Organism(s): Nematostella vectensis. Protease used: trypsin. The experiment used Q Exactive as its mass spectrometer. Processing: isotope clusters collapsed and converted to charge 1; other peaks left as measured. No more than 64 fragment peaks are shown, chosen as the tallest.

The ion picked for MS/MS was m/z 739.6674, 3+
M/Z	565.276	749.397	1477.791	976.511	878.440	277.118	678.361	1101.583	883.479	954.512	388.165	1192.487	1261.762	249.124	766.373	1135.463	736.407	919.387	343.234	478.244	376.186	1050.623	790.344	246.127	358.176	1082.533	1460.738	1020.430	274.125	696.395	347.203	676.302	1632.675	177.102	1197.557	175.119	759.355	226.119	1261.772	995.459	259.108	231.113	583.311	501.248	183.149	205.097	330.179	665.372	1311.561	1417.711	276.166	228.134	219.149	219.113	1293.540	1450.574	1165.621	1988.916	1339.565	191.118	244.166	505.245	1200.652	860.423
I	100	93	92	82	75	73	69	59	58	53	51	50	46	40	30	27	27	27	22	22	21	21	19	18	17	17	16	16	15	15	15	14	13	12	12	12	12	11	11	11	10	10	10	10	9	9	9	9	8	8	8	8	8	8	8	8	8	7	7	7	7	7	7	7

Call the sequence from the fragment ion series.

Precursor (3+) at m/z 739.6674: neutral mass 2215.980 Da.

y fragments, read from the C-terminus, starting with one water and one proton (19.018):
y1 175.119: +156.101 = R
y2 276.166: +101.047 = T
y3 347.203: +71.037 = A
y4 478.244: +131.041 = M
y5 565.276: +87.032 = S
y6 678.361: +113.085 = L/I
y7 749.397: +71.036 = A
y8 878.440: +129.043 = E
y10 1082.533: +204.093 = a gap that fits F + G (order open)
y11 1197.557: +115.024 = D
Spacing between the final y ion and MH+: 1019.43 = a gap that this step does not resolve

b series, read from the N-terminus, starting from a proton (1.007):
b2 219.113: +218.106 = a gap that fits A + F (order open)
b(n) 676.302: +457.189 = a gap that this step does not resolve
b(n) 790.344: +114.042 = N
b(n) 919.387: +129.043 = E
b(n) 1020.430: +101.043 = T
b(n) 1135.463: +115.033 = D
b(n) 1192.487: +57.024 = G
b(n) 1339.565: +147.078 = F

The steps fix <218.106><457.189>NETDGFEALSMATR, where a mass stands for residues that they leave open. Any L could be I.

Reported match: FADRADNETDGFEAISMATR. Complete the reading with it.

The gap of 218.106 is FA, calculated 218.106.
The gap of 457.189 is DRAD, calculated 457.192.
Calculated mass 2215.980 Da; observed 2215.980 Da.

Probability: 0.99
Ion assignments: y1 at 175.12, a2 at 191.12, b2 at 219.11, y4-NH3 2+ at 231.11, y2 at 276.17, y3-NH3 at 330.18, y3 at 347.20, y4 at 478.24, y5 at 565.28, b6 at 676.30, y6 at 678.36, y7 at 749.40, b7 at 790.34, y8-H2O at 860.42, y8 at 878.44, b8 at 919.39, b9 at 1020.43, y10 at 1082.53, b10 at 1135.46, b11 at 1192.49, y11 at 1197.56, a12 at 1311.56, b12 at 1339.57, b13-H2O at 1450.57